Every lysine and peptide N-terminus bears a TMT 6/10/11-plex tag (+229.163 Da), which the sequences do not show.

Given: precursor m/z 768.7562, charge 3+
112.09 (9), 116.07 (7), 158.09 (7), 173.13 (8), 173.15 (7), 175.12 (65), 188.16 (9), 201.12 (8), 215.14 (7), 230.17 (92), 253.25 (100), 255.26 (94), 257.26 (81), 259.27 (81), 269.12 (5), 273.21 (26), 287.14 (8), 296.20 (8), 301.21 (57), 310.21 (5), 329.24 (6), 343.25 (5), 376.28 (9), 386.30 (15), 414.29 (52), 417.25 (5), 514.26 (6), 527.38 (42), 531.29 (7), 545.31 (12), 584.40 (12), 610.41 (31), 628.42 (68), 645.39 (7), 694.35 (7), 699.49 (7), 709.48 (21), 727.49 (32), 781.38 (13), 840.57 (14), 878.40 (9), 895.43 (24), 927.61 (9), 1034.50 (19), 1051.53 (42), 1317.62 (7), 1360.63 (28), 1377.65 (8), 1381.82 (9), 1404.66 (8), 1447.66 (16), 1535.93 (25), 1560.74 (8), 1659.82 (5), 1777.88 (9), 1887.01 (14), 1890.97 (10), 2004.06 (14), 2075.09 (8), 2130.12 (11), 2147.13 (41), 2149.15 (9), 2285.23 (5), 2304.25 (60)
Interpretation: AILTVLSPNDRNSYNLER (99%)
Chemical formula: C97[13C]4H167N28[15N]O32
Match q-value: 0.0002
Order not fixed by the main ion series: P8-D10, L16-E17
Peak labels:
112.09 9 imm. R-NH3
116.07 7 ?
158.09 7 y1-NH3
173.13 8 internal TV-CO
173.15 7 ?
175.12 65 y1
188.16 9 ?
201.12 8 internal TV
215.14 7 internal LT
230.17 92 cleaved tag
253.25 100 ?
255.26 94 ?
257.26 81 ?
259.27 81 ?
269.12 5 ?
273.21 26 a1
287.14 8 y2-NH3
296.20 8 ?
301.21 57 b1
310.21 5 ?
329.24 6 ?
343.25 5 ?
376.28 9 ?
386.30 15 a2
414.29 52 b2
417.25 5 y3
514.26 6 y4-NH3
527.38 42 b3
531.29 7 y4
545.31 12 ?
584.40 12 ?
610.41 31 b4-H2O
628.42 68 b4
645.39 7 ?
694.35 7 y5
699.49 7 a5
709.48 21 b5-H2O
727.49 32 b5
781.38 13 y6
840.57 14 b6
878.40 9 y7-NH3
895.43 24 y7
927.61 9 b7
1034.50 19 y8-NH3
1051.53 42 y8
1317.62 7 ?
1360.63 28 y11-NH3
1377.65 8 y11
1381.82 9 ?
1404.66 8 ?
1447.66 16 y12-NH3
1535.93 25 ?
1560.74 8 y13-NH3
1659.82 5 y14-NH3
1777.88 9 y15
1887.01 14 ?
1890.97 10 y16
2004.06 14 y17
2075.09 8 ?
2130.12 11 b17
2147.13 41 ?
2149.15 9 ?
2285.23 5 ?
2304.25 60 precursor

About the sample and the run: Sample source (organism): Lathyrus oleraceus subsp. oleraceus. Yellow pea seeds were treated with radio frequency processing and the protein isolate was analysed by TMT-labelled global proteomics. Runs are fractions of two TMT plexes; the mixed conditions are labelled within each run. Experimental condition: material: seed protein isolate. The enzyme used for digestion was trypsin. The instrument was Q Exactive.